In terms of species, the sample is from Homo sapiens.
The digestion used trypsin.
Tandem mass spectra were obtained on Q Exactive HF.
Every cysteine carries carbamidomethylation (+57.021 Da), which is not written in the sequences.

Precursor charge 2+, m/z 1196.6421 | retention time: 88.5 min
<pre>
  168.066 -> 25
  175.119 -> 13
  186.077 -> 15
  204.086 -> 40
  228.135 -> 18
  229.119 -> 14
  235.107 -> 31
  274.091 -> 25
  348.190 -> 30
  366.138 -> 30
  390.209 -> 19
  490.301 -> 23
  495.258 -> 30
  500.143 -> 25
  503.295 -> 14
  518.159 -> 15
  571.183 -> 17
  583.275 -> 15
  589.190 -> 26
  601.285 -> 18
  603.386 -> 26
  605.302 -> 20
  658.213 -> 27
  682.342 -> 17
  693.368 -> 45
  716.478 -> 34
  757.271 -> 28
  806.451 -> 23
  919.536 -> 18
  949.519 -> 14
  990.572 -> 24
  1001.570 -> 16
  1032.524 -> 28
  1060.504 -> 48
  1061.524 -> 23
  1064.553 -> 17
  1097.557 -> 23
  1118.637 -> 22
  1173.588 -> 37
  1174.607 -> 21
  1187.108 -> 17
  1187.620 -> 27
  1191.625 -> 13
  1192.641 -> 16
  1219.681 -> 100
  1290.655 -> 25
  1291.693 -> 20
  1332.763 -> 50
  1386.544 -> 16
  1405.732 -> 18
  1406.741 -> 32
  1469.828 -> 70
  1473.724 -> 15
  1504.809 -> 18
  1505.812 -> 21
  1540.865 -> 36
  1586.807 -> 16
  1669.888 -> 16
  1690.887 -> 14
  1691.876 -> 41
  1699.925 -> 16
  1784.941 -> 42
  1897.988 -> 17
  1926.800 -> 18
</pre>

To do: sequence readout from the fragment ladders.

A neutral mass of 2391.270 Da follows from the precursor at m/z 1196.6421 with charge 2+.

y ions, from the C-terminus, starting at water plus a proton (19.018):
y1 175.119: +156.101 = R
y3 390.209: +215.090 = possibly N + T, or Q + S (order not shown)
y4 503.295: +113.086 = L/I
y5 693.368: +190.073 = W(+3.99)
y6 806.451: +113.083 = L/I
y7 919.536: +113.085 = L/I
y8 990.572: +71.036 = A
y9 1118.637: +128.065 = Q
y10 1219.681: +101.044 = T
y11 1332.763: +113.082 = L/I
y12 1469.828: +137.065 = H
y13 1540.865: +71.037 = A
y14 1669.888: +129.023 = E
y16 1897.988: +228.100 = possibly D + L/I, or E + V, or M + P, or N + N (order not shown)
Spacing between the final y ion and MH+: 494.29 = a gap, not read here

The b ions, taken from the N-terminus, build up from a proton (1.007):
b2 235.107: +234.100 = possibly A + Y, or F + S, or H + P (order not shown)
b3 348.190: +113.083 = L/I
b4 495.258: +147.068 = F
b(n) 1060.504: +565.246 = a gap, not read here
b(n) 1173.588: +113.084 = L/I
b(n) 1473.724: +300.136 = possibly H + Y, or N + W (order not shown)
b(n) 1586.807: +113.083 = L/I

From these steps alone: [234.100 Da]LF[228.100 Da]EAHLTQALLW[+3.9949]L[215.090 Da]R. Mass does not tell L from I, so L stands for either.

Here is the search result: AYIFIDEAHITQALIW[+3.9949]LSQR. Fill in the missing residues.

Gap 234.100 -> AY (234.100)
Gap 228.100 -> ID (228.111)
Gap 215.090 -> SQ (215.091)
Total: 2391.259 Da calculated, 2391.270 Da from the precursor.

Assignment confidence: probable, 90%
Peak labels:
* 175.119 = y_1
* 229.119 = internal ID
* 235.107 = b_2
* 348.190 = b_3
* 390.209 = y_3
* 495.258 = b_4
* 503.295 = y_4
* 693.368 = y_5
* 806.451 = y_6
* 919.536 = y_7
* 949.519 = y_16^2
* 990.572 = y_8
* 1060.504 = b_9
* 1118.637 = y_9
* 1173.588 = b_10
* 1187.620 = p-H2O^2
* 1219.681 = y_10
* 1332.763 = y_11
* 1469.828 = y_12
* 1473.724 = b_13
* 1540.865 = y_13
* 1586.807 = b_14
* 1669.888 = y_14
* 1699.925 = b_15
* 1784.941 = y_15
* 1897.988 = y_16